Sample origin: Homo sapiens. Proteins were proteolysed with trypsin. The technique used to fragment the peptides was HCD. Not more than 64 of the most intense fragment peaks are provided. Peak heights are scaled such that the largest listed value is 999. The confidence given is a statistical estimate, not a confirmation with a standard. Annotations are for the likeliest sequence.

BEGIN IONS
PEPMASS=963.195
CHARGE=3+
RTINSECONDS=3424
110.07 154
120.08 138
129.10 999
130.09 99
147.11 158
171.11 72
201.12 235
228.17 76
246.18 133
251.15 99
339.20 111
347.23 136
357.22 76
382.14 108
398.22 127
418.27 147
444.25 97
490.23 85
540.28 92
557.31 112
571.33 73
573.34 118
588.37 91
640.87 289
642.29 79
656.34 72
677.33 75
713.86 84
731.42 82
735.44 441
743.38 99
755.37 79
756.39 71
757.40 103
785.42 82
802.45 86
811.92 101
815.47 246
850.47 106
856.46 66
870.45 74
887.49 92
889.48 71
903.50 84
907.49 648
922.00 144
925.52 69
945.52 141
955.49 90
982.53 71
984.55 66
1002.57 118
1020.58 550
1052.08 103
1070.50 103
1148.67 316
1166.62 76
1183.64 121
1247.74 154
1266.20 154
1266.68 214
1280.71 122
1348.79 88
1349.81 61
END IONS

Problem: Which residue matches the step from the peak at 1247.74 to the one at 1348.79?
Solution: The gap comes to 101.05. The residue that fits is threonine (T), residue mass 101.05.

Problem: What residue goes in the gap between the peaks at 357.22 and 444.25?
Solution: Peak-to-peak difference 87.03; matches serine (S), residue mass 87.03.

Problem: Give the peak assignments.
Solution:
147.11,y1+ +K
246.18,y2+ +V
347.23,y3+ +T
418.27,y4+ +A
588.37,y6+ +GL
735.44,y7+ +F
850.47,y8+ +D
907.49,y9+ +G
1020.58,y10+ +I
1148.67,y11+ +K
1247.74,y12+ +V
1348.79,y13+ +T
922.00,y17++
1052.08,y19++ +FL
1266.20,y23++
357.22,b3+ +DLK
444.25,b4+ +S
785.42,b7+ +NNI
656.34,b11++
713.86,b12++ +D
870.45,b15++ +LTV
129.10,y1-H2O+
130.09,y1-NH3+
228.17,y2-H2O+
889.48,y9-H2O+
1002.57,y10-H2O+
339.20,b3-H2O+
540.28,b5-H2O+
811.92,b14-H2O++
982.53,b17-NH3++
201.12,a2+
171.11,int. IG
251.15,int. LH
382.14,int. HED
398.22,int. FLH
110.07,H immonium
120.08,F immonium

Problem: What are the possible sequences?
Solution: DLKSNNIFLHEDLTVKIGDFGLATVK
Est. probability: 0.99

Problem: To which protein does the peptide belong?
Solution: Serine/threonine-protein kinase B-raf (BRAF, P15056), residues 576 to 601.